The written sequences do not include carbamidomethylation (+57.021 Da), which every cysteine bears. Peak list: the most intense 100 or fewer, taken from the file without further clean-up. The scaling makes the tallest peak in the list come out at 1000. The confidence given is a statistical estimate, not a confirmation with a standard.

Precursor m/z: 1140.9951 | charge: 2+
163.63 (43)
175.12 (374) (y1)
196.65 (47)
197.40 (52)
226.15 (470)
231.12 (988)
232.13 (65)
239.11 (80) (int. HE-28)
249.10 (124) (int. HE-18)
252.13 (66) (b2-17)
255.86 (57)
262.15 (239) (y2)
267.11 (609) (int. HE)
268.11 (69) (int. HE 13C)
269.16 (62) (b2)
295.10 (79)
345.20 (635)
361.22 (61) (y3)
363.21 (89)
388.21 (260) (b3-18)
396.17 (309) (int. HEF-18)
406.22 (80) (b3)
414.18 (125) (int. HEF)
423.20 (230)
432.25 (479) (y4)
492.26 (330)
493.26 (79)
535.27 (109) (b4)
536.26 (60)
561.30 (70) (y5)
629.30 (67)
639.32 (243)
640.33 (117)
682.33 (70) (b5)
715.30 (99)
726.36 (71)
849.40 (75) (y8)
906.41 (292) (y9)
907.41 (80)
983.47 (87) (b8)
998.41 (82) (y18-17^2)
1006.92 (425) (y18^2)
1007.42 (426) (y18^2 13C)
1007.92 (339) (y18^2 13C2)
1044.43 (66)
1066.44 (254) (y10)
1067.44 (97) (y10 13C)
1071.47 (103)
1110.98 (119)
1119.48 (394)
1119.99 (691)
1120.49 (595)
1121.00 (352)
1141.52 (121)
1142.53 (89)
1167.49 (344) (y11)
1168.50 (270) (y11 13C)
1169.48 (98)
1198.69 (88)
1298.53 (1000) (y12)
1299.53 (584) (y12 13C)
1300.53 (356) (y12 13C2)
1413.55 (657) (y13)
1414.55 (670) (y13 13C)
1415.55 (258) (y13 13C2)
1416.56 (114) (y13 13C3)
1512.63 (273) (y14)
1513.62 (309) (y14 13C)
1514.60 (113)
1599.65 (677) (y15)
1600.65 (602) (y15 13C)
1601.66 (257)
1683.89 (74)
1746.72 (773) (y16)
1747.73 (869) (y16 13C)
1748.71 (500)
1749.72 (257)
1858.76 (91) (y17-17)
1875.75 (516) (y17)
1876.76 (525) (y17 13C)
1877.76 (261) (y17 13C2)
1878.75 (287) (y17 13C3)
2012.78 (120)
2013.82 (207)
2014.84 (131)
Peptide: (carb)-PKHEFSVDMTCGGCAEAVSR
Certainty: confident
Mods: carbamylation on the N-terminus
Molecular formula: C92H145N29O33S3
Calculated mass: 2279.9722 Da
Explained intensity: 64%
Bonds covered: 16 of 19
Source protein: Copper transport protein ATOX1 (ATOX1, O00244)
Residues: 2-21
Organism: Homo sapiens
Observed mass: 2279.976 Da
Residues the ladder does not order: P1-K2, G13-A15

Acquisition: Sample origin: Homo sapiens. Sample details: material: lung tissue; clinical group: lung squamous cell carcinoma tumor; method: label-free LC-MS/MS, Q Exactive, basic reversed-phase fractionation; fraction: bRPLC fraction 11. Proteins were subjected to digestion with trypsin. The technique used to fragment the peptides was HCD.